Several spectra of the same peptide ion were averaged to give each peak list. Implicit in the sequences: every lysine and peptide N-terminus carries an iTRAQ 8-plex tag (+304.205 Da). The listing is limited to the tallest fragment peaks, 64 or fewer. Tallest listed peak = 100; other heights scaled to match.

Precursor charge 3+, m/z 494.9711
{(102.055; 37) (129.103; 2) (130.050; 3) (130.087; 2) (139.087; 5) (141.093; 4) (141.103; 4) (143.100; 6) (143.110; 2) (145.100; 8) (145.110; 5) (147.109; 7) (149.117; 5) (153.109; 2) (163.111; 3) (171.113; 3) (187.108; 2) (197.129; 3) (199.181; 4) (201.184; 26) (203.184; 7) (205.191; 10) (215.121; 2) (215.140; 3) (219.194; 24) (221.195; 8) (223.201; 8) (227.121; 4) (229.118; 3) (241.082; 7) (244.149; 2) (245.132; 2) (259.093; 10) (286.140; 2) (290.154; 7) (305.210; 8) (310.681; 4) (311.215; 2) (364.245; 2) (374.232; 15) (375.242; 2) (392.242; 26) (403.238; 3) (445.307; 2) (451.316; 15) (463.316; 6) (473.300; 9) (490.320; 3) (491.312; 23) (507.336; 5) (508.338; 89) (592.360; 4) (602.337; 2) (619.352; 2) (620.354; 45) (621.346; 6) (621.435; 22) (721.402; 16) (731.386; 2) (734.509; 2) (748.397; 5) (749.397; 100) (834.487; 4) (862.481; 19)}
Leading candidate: SVEEILGK, probability 0.99
Chemical formula: C52[13C]14H115N15[15N]2O20
Theoretical neutral mass: 1481.8915 Da
Matched intensity: 65%
Order taken from the database: none
Marked peaks:
451.316 y1+
508.338 y2+
311.215 y3++
734.509 y4+
392.242 b1+
491.312 b2+
620.354 b3+
749.397 b4+
862.481 b5+
490.320 y2-H2O+
473.300 b2-H2O+
602.337 b3-H2O+
731.386 b4-H2O+
364.245 a1+
463.316 a2+
592.360 a3+
721.402 a4+
834.487 a5+
171.113 internal LG
229.118 internal VE
241.082 internal EE-H2O
259.093 internal EE
102.055 imm(E)
305.210 cleaved tag

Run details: This one is from Escherichia coli. The peptide ions were fragmented by HCD.